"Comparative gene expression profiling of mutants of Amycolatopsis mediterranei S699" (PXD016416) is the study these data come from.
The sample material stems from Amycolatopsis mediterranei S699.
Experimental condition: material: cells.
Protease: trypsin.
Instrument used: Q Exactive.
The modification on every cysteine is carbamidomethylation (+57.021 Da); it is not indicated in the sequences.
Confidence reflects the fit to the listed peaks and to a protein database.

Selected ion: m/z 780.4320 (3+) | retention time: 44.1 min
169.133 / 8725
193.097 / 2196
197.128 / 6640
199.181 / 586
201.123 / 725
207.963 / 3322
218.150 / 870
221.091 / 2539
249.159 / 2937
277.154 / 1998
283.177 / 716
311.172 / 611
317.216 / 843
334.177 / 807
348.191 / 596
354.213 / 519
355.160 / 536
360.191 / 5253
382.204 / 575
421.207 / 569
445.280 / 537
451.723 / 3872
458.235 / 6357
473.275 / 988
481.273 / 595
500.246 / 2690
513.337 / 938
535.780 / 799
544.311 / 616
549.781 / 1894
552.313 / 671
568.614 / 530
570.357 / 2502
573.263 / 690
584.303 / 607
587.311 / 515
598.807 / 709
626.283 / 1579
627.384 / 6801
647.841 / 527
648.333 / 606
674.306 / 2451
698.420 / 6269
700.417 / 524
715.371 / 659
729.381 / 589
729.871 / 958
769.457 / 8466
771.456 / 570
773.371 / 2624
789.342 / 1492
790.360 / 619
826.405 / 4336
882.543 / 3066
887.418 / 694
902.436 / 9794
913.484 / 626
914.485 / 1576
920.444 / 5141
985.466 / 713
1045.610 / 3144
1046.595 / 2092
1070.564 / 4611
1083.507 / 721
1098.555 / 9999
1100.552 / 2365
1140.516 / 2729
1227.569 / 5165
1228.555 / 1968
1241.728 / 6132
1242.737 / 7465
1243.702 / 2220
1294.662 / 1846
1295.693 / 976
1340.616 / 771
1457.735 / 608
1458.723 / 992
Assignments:
218.15	y2
317.22	y3
513.34	y5
570.36	y6
627.38	y7
698.42	y8
769.46	y9
882.54	y10
1045.61	y11
1241.73	y13
277.15	b2
902.44	b7
451.72	b7²⁺
500.25	b8²⁺
1098.56	b9
549.78	b9²⁺
1294.66	b11
647.84	b11²⁺
1457.74	b12
729.38	b12²⁺
201.12	y2-NH3
249.16	a2
1070.56	a9
169.13	int(PV-CO)
197.13	int(PV)
311.17	int(GGPV)
348.19	int(YIA)
355.16	int(PEQ)
360.19	int(PVY)
473.28	int(PVYI)
544.31	int(PVYIA)
648.33	int(PEQPVP)
1242.74	y13 isotope
Leading candidate: IYDRPEQPVPVYIAAGGPVVAK
Probability correct: 0.99
Theoretical neutral mass: 2338.2685 Da
Error: +2.4 ppm
Intensity explained: 62%
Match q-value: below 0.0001
Measured neutral mass: 2338.274 Da
Stretches of unproven order: I1-Y2, D3-Q7, P10-V11, P18-V19, A21-K22